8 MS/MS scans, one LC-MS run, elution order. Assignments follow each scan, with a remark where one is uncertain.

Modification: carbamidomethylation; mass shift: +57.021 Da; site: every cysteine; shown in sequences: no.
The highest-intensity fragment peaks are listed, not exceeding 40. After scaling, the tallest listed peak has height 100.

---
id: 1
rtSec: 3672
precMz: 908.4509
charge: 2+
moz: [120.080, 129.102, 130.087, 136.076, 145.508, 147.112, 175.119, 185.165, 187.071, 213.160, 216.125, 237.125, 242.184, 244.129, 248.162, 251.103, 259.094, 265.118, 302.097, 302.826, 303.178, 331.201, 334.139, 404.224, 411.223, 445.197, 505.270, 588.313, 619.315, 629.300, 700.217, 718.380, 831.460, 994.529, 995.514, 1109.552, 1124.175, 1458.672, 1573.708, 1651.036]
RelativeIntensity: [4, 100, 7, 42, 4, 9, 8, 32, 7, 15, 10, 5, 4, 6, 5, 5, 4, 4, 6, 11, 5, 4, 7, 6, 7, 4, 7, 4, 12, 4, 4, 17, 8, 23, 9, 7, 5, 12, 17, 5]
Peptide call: IKN(+0.98)GEYDYIVNTTAGR as its M+1 isotope
Reliability: 0.90
Other contenders: none in contention
Organism: Proteus mirabilis
Identified fragments:
* 136.08 = Y immonium
* 994.53 = y9
* 1573.71 = y14
* 718.38 = y7
* 619.32 = y6
* 1458.67 = y13
* 831.46 = y8
* 175.12 = y1
* 1109.55 = y10
* 505.27 = y5
* 404.22 = y4
* 302.10 = int. N(+0.98)GE
* 303.18 = y3
* 242.18 = b2

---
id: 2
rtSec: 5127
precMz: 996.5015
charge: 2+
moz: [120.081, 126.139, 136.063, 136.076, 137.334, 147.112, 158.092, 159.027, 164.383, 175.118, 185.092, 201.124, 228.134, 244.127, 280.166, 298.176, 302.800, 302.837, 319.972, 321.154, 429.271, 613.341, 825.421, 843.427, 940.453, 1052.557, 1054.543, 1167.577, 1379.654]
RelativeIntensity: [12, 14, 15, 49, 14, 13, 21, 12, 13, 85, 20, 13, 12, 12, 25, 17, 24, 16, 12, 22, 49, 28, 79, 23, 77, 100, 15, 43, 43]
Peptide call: GTLNARPDN(+0.98)GMLSVGVAYR
Reliability: 0.60
Other contenders: something else [0.40]
Identified fragments:
* 1052.56 = y10
* 175.12 = y1
* 825.42 = b8
* 940.45 = b9
* 136.08 = Y immonium
* 1379.65 = y13
* 1167.58 = y11
* 613.34 = b6
* 321.15 = y2-NH3
* 158.09 = y1-NH3
* 201.12 = int. LS
* 244.13 = int. SVG
* 228.13 = int. LN

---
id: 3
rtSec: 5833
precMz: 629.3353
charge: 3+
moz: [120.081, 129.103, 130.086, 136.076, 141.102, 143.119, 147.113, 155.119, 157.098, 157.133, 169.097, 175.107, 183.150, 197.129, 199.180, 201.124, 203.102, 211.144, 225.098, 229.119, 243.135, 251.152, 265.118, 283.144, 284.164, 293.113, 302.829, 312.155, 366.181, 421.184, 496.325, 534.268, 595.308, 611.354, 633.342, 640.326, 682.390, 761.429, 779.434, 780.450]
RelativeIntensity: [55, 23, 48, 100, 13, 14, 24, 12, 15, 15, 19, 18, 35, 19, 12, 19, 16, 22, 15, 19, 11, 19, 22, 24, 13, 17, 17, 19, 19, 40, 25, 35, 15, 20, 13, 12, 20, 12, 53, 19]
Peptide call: TTVDLTYEAIPAN(+0.98)HIVK
Reliability: 0.90
Other contenders: none in contention
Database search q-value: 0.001; Organism: Proteus mirabilis
Identified fragments:
* 136.08 = Y immonium
* 779.43 = y7
* 130.09 = y1-NH3
* 421.18 = int. PAN(+0.98)H
* 534.27 = int. PAN(+0.98)HI
* 496.33 = y4
* 147.11 = y1
* 129.10 = y1-H2O
* 611.35 = y5
* 682.39 = y6
* 175.11 = a2
* 203.10 = b2
* 284.16 = b3-H2O

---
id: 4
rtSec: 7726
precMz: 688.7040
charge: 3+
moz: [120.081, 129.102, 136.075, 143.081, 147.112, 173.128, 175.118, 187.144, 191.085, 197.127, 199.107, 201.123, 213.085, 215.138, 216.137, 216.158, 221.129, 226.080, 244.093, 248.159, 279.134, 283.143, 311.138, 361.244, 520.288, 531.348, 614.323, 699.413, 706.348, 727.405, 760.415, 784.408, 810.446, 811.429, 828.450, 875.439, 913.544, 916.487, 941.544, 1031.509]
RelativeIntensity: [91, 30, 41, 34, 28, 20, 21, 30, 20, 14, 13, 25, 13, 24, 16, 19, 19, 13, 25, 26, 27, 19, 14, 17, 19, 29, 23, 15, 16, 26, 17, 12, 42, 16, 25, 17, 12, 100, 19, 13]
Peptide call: VRQETLTLTFDNN(+0.98)GILTK
Reliability: 0.80
Other contenders: VRQETLTLTFDN(+0.98)NGILTK [0.05]
Organism: Proteus mirabilis
Identified fragments for the leading candidate:
* 120.08 = b2-NH3++
* 810.45 = b7-H2O
* 129.10 = y1-H2O
* 531.35 = y5
* 147.11 = y1
* 727.41 = b6
* 248.16 = y2
* 828.45 = b7
* 614.32 = b5
* 941.54 = b8
* 361.24 = y3
* 760.42 = y7
* 875.44 = y8
* 811.43 = b7-NH3
* 699.41 = a6
* 913.54 = a8

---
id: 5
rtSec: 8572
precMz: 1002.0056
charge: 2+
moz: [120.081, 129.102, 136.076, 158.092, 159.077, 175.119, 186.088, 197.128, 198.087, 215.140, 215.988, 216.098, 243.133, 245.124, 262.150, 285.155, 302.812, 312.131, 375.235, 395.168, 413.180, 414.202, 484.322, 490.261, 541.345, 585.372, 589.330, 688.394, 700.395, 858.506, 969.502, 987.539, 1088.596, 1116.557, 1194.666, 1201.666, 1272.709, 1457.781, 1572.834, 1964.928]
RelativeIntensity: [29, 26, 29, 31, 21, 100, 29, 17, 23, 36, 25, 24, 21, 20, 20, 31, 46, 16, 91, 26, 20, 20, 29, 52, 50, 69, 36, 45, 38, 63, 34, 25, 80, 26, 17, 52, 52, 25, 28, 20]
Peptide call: GGGTGTN(+0.98)GQALTEGIVVDLSR
Reliability: 0.90
Other contenders: none in contention
Organism: Proteus mirabilis
Identified fragments:
* 175.12 = y1
* 375.24 = y3
* 1088.60 = y10
* 858.51 = y8
* 490.26 = y4
* 1201.67 = y11
* 1272.71 = y12
* 688.39 = y6
* 215.14 = int. LT
* 589.33 = y5
* 158.09 = y1-NH3
* 186.09 = int. GQ
* 1572.83 = y15
* 1457.78 = y14
* 987.54 = y9
* 216.10 = int. GGT
* 198.09 = int. GGT-H2O
* 159.08 = int. GT
* 413.18 = b6-H2O
* 262.15 = y2
* 245.12 = y2-NH3
* 197.13 = int. LT-H2O
* 312.13 = b5-H2O

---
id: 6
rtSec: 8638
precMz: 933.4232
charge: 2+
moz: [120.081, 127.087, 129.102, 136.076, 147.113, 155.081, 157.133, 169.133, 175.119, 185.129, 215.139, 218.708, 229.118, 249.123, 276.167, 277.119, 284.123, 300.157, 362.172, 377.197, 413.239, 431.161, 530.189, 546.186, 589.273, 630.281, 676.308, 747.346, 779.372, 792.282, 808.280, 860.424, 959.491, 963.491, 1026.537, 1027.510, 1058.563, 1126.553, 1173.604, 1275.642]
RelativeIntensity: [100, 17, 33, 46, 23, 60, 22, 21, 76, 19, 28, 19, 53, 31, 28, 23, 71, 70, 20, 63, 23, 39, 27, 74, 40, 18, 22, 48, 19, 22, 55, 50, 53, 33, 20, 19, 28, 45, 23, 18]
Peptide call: (+26.02)-AGEM(+15.99)DFDVVIASPDAMR
Reliability: 0.90
Other contenders: none in contention
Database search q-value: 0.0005; Organism: Proteus mirabilis
Identified fragments:
* 120.08 = F immonium
* 175.12 = y1
* 546.19 = b5
* 284.12 = b3
* 377.20 = y3
* 155.08 = b2
* 808.28 = b7
* 959.49 = y9
* 860.42 = y8
* 747.35 = y7
* 589.27 = y5
* 431.16 = b4
* 1058.56 = y10
* 1173.60 = y11
* 676.31 = y6
* 157.13 = int. IA-CO
* 362.17 = int. FDV
* 185.13 = int. IA
* 127.09 = a2

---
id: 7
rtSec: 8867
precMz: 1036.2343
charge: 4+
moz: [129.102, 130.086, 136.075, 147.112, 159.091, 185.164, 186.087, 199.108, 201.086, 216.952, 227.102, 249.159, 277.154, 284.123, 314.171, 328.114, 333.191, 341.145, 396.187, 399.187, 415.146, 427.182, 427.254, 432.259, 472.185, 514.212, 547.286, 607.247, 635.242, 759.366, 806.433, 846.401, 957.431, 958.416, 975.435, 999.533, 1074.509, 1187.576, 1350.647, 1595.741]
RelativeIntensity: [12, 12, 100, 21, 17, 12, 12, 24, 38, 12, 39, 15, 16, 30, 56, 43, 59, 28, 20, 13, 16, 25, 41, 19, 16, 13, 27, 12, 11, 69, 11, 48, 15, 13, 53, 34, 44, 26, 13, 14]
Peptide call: EAILIGHAGHPEVEGTMGQYNNPEGGMYLVESPDDVWK as its M+2 isotope
Reliability: 0.85
Other contenders: something else [0.15]
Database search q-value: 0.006; Organism: Proteus mirabilis
Identified fragments:
* 136.08 = Y immonium
* 759.37 = y6
* 333.19 = y2
* 314.17 = b3
* 975.44 = y8
* 846.40 = y7
* 1074.51 = y9
* 328.11 = int. PDD
* 427.25 = b4
* 227.10 = int. PE
* 201.09 = b2
* 999.53 = b10
* 284.12 = int. PEG
* 341.15 = int. NPE
* 547.29 = y4
* 427.18 = int. PDDV
* 199.11 = int. PE-CO
* 147.11 = y1
* 432.26 = y3
* 159.09 = W immonium
* 415.15 = int. SPDD
* 277.15 = int. YL
* 472.19 = int. PEGGM
* 957.43 = y8-H2O
* 249.16 = int. YL-CO
* 1595.74 = y14
* 958.42 = y8-NH3
* 1350.65 = y11
* 129.10 = y1-H2O
* 130.09 = y1-NH3
* 186.09 = int. GQ

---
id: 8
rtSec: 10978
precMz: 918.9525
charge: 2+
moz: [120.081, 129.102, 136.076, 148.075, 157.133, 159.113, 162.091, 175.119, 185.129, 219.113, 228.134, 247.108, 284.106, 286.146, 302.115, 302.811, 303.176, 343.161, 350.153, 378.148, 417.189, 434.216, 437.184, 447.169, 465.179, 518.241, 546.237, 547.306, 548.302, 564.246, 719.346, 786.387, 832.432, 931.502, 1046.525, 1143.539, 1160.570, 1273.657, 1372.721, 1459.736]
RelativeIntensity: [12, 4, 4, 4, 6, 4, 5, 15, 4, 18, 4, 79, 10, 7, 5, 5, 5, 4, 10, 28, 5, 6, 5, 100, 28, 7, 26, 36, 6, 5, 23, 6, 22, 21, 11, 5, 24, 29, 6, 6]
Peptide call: (+26.02)-YGMSVLNDVLGDLMQR
Reliability: 0.90
Other contenders: none in contention
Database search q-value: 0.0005; Organism: Proteus mirabilis
Identified fragments:
* 447.17 = b4-H2O
* 247.11 = b2
* 547.31 = y4
* 1273.66 = y11
* 378.15 = b3
* 465.18 = b4
* 546.24 = b5-H2O
* 1160.57 = y10
* 719.35 = y6
* 832.43 = y7
* 931.50 = y8
* 219.11 = a2
* 175.12 = y1
* 1046.53 = y9
* 350.15 = a3
* 286.15 = y2-NH3
* 434.22 = y3
* 1459.74 = y13
* 1372.72 = y12
* 564.25 = b5
* 417.19 = y3-NH3
* 437.18 = a4
* 303.18 = y2
* 1143.54 = y10-NH3
* 162.09 = a1
* 136.08 = Y immonium
* 343.16 = int. LND
* 228.13 = int. LN

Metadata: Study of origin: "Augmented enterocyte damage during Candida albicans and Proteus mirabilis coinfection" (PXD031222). Species in the dataset: Candida albicans and Proteus mirabilis HI4320. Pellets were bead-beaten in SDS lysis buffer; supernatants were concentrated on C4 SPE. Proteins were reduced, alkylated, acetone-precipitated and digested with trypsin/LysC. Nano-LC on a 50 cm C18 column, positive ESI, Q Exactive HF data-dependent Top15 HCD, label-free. Conditions of this sample: strain: HI4320; medium: KBM cell culture medium; treatment: none (unconditioned medium); time: 5 h. The proteins were cleaved with trypsin. Data acquired on Q Exactive HF.